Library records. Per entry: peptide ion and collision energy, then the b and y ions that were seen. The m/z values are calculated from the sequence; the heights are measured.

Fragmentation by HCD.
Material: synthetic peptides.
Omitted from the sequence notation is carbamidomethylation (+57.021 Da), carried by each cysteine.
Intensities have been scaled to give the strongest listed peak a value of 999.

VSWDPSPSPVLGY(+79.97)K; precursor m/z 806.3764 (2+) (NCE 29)
(147.113 | 40) "y1"
(187.108 | 110) "b2"
(447.164 | 110) "y3"
(470.731 | 70) "y8^2+"
(488.214 | 280) "b4"
(560.248 | 100) "y4"
(562.773 | 519) "y10^2+"
(585.267 | 20) "b5"
(620.286 | 70) "y11^2+"
(713.326 | 90) "y12^2+"
(756.369 | 160) "y6"
(843.401 | 30) "y7"
(940.454 | 360) "y8"
(1027.486 | 100) "y9"
(1124.539 | 999) "y10"
(1239.566 | 180) "y11"

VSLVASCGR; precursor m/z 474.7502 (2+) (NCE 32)
(175.119 | 20) "y1"
(187.108 | 140) "b2"
(232.140 | 20) "y2"
(300.192 | 120) "b3"
(325.158 | 20) "y6^2+"
(392.171 | 40) "y3"
(399.260 | 10) "b4"
(479.203 | 250) "y4"
(550.240 | 999) "y5"
(649.309 | 609) "y6"
(762.393 | 260) "y7"
(849.425 | 240) "y8"

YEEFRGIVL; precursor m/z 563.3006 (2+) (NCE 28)
(132.102 | 270) "y1"
(231.170 | 340) "y2"
(293.113 | 450) "b2"
(391.677 | 40) "b6^2+"
(422.156 | 70) "b3"
(448.219 | 170) "b7^2+"
(497.753 | 70) "b8^2+"
(557.377 | 50) "y5"
(704.445 | 220) "y6"
(725.325 | 50) "b5"
(782.347 | 110) "b6"
(833.488 | 999) "y7"
(895.431 | 859) "b7"
(962.531 | 330) "y8"
(994.499 | 430) "b8"

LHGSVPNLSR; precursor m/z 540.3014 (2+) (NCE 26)
(175.119 | 10) "y1"
(251.150 | 609) "b2"
(308.172 | 60) "b3"
(395.204 | 30) "b4"
(483.759 | 759) "y9^2+"
(494.272 | 80) "b5"
(586.331 | 240) "y5"
(685.399 | 50) "y6"
(772.431 | 90) "y7"
(829.453 | 999) "y8"

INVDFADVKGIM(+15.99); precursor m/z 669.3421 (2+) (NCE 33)
(166.053 | 180) "y1"
(228.134 | 999) "b2"
(279.137 | 20) "y2"
(327.203 | 110) "b3"
(336.159 | 40) "y3"
(442.230 | 70) "b4"
(464.254 | 340) "y4"
(563.322 | 200) "y5"
(589.298 | 20) "b5"
(660.335 | 20) "b6"
(678.349 | 210) "y6"
(749.386 | 260) "y7"
(896.455 | 230) "y8"
(1011.482 | 350) "y9"
(1059.547 | 40) "b10"
(1110.550 | 190) "y10"
(1172.631 | 10) "b11"
(1224.593 | 40) "y11"

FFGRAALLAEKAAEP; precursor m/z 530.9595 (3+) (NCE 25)
(116.071 | 999) "y1"
(245.113 | 10) "y2"
(295.144 | 50) "b2"
(325.674 | 40) "b6^2+"
(358.185 | 30) "y7^2+"
(382.216 | 130) "b7^2+"
(414.727 | 40) "y8^2+"
(438.758 | 90) "b8^2+"
(474.277 | 30) "b9^2+"
(508.267 | 20) "b4"
(515.282 | 40) "y5"
(538.798 | 10) "b10^2+"
(579.304 | 20) "b5"
(602.846 | 20) "b11^2+"
(638.364 | 70) "b12^2+"
(644.325 | 130) "y6"
(648.867 | 220) "y13^2+"
(650.341 | 110) "b6"
(673.883 | 170) "b13^2+"
(715.362 | 270) "y7"
(722.401 | 80) "y14^2+"
(738.404 | 669) "b14^2+"
(763.425 | 400) "b7"
(828.446 | 50) "y8"
(876.509 | 200) "b8"
(947.546 | 80) "b9"
(1076.589 | 100) "b10"

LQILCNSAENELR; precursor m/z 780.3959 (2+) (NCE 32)
(175.119 | 70) "y1"
(242.150 | 999) "b2"
(288.203 | 90) "y2"
(355.234 | 320) "b3"
(417.246 | 20) "y3"
(468.318 | 30) "b4"
(531.289 | 90) "y4"
(546.741 | 20) "y9^2+"
(660.331 | 70) "y5"
(731.368 | 110) "y6"
(818.400 | 180) "y7"
(932.443 | 280) "y8"
(1092.474 | 709) "y9"
(1205.558 | 649) "y10"
(1318.642 | 460) "y11"

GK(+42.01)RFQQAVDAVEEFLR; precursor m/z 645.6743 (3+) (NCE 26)
(175.119 | 40) "y1"
(429.733 | 370) "b7^2+"
(479.267 | 280) "b8^2+"
(536.780 | 220) "b9^2+"
(564.314 | 100) "y4"
(572.299 | 330) "b10^2+"
(659.362 | 70) "b5"
(693.357 | 649) "y5"
(787.421 | 80) "b6"
(792.425 | 260) "y6"
(858.458 | 220) "b7"
(863.462 | 290) "y7"
(978.489 | 999) "y8"
(1072.553 | 70) "b9"
(1077.557 | 240) "y9"
(1143.591 | 70) "b10"
(1148.595 | 80) "y10"

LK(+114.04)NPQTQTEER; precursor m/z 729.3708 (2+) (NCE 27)
(175.119 | 30) "y1"
(304.162 | 50) "y2"
(356.229 | 290) "b2"
(433.204 | 30) "y3"
(470.272 | 529) "b3"
(494.738 | 70) "y8^2+"
(534.252 | 70) "y4"
(551.760 | 60) "y9^2+"
(662.310 | 60) "y5"
(672.829 | 150) "y10^2+"
(695.383 | 30) "b5"
(763.358 | 100) "y6"
(796.431 | 20) "b6"
(891.417 | 40) "y7"
(924.490 | 30) "b7"
(988.469 | 999) "y8"
(1102.512 | 869) "y9"
(1154.580 | 10) "b9"
(1283.623 | 10) "b10"

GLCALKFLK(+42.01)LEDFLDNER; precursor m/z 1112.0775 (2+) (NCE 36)
(171.113 | 140) "b2"
(175.119 | 360) "y1"
(304.162 | 90) "y2"
(331.143 | 839) "b3"
(402.181 | 649) "b4"
(418.204 | 999) "y3"
(515.265 | 160) "b5"
(533.231 | 170) "y4"
(646.315 | 80) "y5"
(790.428 | 200) "b7"
(793.384 | 959) "y6"
(903.512 | 100) "b8"
(908.411 | 310) "y7"
(1037.453 | 250) "y8"
(1150.537 | 440) "y9"
(1320.643 | 390) "y10"
(1433.727 | 440) "y11"
(1580.796 | 549) "y12"
(1708.891 | 190) "y13"
(1821.974 | 40) "y14"

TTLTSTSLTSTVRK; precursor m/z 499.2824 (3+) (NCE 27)
(147.113 | 20) "y1"
(203.103 | 320) "b2"
(295.685 | 20) "y5^2+"
(303.214 | 20) "y2"
(316.187 | 20) "b3"
(346.208 | 40) "y6^2+"
(402.282 | 20) "y3"
(402.751 | 20) "y7^2+"
(417.234 | 20) "b4"
(446.267 | 40) "y8^2+"
(496.790 | 100) "y9^2+"
(503.330 | 60) "y4"
(540.306 | 330) "y10^2+"
(590.362 | 170) "y5"
(590.830 | 779) "y11^2+"
(647.372 | 999) "y12^2+"
(691.410 | 220) "y6"
(697.896 | 120) "y13^2+"
(804.494 | 60) "y7"
(891.526 | 60) "y8"
(992.573 | 30) "y9"
(1079.605 | 60) "y10"
(1180.653 | 20) "y11"

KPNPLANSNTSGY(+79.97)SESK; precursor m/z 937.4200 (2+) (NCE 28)
(147.113 | 100) "y1"
(226.155 | 859) "b2"
(234.145 | 999) "y2"
(340.198 | 749) "b3"
(450.219 | 400) "y4"
(550.335 | 440) "b5"
(621.372 | 509) "b6"
(735.415 | 170) "b7"
(750.271 | 420) "y6"
(767.825 | 180) "y14^2+"
(824.846 | 609) "y15^2+"
(837.303 | 170) "y7"
(873.373 | 819) "y16^2+"
(1139.425 | 440) "y10"
(1253.468 | 260) "y11"
(1324.505 | 659) "y12"
(1424.621 | 190) "b13"
(1534.642 | 829) "y14"
(1640.695 | 240) "b15"
(1648.685 | 420) "y15"